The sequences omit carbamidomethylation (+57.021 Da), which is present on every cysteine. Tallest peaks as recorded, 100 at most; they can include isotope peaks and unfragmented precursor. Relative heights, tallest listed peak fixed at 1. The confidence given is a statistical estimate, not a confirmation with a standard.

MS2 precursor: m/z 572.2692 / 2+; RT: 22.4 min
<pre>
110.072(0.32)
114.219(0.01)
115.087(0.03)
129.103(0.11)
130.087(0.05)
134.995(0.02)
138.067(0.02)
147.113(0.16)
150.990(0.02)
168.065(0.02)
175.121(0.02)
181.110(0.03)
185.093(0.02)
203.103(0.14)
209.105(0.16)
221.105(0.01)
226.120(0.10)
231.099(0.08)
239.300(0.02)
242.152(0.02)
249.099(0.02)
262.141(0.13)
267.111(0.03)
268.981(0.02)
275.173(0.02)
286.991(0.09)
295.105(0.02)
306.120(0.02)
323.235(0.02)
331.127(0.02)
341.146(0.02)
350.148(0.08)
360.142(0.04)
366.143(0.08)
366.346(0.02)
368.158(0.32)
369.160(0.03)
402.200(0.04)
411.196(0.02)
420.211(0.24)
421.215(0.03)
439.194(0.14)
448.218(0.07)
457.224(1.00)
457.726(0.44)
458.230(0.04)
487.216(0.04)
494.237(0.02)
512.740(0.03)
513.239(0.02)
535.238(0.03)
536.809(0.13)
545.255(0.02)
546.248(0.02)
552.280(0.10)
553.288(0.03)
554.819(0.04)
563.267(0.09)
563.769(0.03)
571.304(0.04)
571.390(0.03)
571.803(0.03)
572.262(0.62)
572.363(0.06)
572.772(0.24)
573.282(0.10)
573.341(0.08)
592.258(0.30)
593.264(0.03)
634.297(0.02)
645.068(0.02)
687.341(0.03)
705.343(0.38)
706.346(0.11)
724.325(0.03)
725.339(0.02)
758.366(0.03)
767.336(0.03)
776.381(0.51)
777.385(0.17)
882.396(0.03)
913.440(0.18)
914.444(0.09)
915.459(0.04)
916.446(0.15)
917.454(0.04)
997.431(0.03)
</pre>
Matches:
#1 TEHALGDGTDK (firm, 99%)
Chemical formula: C46H74N14O20
Organism: Homo sapiens
Peak assignments: 110.072 = imm. H, 129.103 = y(1)-18, 130.087 = y(1)-17, 147.113 = y(1), 181.110 = HA-28 internal, 203.103 = a(2), 209.105 = HA internal, 231.099 = b(2), 242.152 = ALG internal, 249.099 = EH-18 internal, 262.141 = y(2), 267.111 = EH internal, 331.127 = GDGT internal, 350.148 = b(3)-18, 368.158 = b(3), 369.160 = b(3) M+1, 402.200 = y(4)-18, 420.211 = y(4), 421.215 = y(4) M+1, 439.194 = b(4), 448.218 = y(9)-18^2, 457.224 = y(9)^2, 457.726 = y(9)^2 M+1, 458.230 = y(9)^2 M+2, 512.740 = y(10)-18^2, 513.239 = y(10)-18^2 M+1, 535.238 = y(5), 552.280 = b(5), 553.288 = b(5) M+1, 563.267 = p-18^2, 563.769 = p-18^2 M+1, 592.258 = y(6), 593.264 = y(6) M+1, 705.343 = y(7), 706.346 = y(7) M+1, 724.325 = b(7), 758.366 = y(8)-18, 776.381 = y(8), 777.385 = y(8) M+1, 882.396 = b(9), 913.440 = y(9), 914.444 = y(9) M+1, 997.431 = b(10)

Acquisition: Sample from Homo sapiens. Peptides were fragmented with HCD.